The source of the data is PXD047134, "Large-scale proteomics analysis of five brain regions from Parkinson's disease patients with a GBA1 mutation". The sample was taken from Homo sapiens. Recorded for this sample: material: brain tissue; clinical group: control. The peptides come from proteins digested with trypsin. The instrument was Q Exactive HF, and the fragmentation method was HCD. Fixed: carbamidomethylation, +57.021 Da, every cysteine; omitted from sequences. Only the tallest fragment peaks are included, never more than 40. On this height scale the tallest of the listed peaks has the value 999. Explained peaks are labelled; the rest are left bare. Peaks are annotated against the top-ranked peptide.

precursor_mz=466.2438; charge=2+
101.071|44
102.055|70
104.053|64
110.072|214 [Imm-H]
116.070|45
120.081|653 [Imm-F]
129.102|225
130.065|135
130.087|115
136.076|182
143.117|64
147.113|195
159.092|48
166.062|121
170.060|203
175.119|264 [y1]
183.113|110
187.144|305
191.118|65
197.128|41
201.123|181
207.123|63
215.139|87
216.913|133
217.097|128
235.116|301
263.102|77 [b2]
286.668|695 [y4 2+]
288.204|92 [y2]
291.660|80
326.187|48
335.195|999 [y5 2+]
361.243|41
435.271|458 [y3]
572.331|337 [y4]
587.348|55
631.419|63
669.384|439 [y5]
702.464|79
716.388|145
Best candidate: FDPHFLR, probability 0.98
Calculated monoisotopic mass: 930.4712 Da | Error: +2.0 ppm | Cleavages seen: 5 of 6 | Protein match: Myelin-oligodendrocyte glycoprotein (MOG, Q16653) | Species: Homo sapiens | Measured neutral mass: 930.473 Da | Termini: one end was not made by the enzyme | Order taken from the database: F1-D2